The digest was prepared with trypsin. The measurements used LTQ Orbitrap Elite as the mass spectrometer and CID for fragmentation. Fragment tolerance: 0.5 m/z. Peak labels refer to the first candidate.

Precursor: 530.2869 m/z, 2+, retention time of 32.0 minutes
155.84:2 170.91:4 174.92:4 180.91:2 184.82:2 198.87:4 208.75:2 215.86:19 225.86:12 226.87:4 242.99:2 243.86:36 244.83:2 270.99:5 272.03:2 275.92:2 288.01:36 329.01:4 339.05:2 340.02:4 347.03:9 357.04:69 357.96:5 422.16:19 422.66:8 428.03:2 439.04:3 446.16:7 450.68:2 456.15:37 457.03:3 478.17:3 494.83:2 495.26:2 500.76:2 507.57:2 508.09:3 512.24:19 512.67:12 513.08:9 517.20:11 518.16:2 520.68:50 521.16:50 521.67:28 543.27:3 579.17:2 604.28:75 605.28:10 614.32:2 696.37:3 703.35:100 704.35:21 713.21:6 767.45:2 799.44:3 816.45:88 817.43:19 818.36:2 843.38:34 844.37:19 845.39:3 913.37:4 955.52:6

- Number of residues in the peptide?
  10 amino acid residues.

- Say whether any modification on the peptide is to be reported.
  Negative.

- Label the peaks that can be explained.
  y2 at 275.92 | y3 at 347.03 | y4 at 446.16 | y5 at 517.20 | y6 at 604.28 | y7 at 703.35 | y8 at 816.45 | b2 at 243.86 | b3 at 357.04 | b4 at 456.15 | b5 at 543.27 | b6 at 614.32 | b7 at 713.21 | b9 at 913.37 | y8-NH3 at 799.44 | b2-H2O at 225.86 | b3-H2O at 339.05 | b3-NH3 at 340.02 | b4-NH3 at 439.04 | b7-NH3 at 696.37 | parent-H2O 2+ at 521.16 | b3 isotope at 357.96 | b4 isotope at 457.03 | y5 isotope at 518.16 | y6 isotope at 605.28 | y7 isotope at 704.35 | y8 isotope at 817.43

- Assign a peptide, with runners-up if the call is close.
  NELVSAVAEK - 99%

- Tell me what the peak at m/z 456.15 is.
  m/z 456.15 is identified as b4, representing the first 4 residues (NELV), charge 1+.

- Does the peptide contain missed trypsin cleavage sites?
  There are none.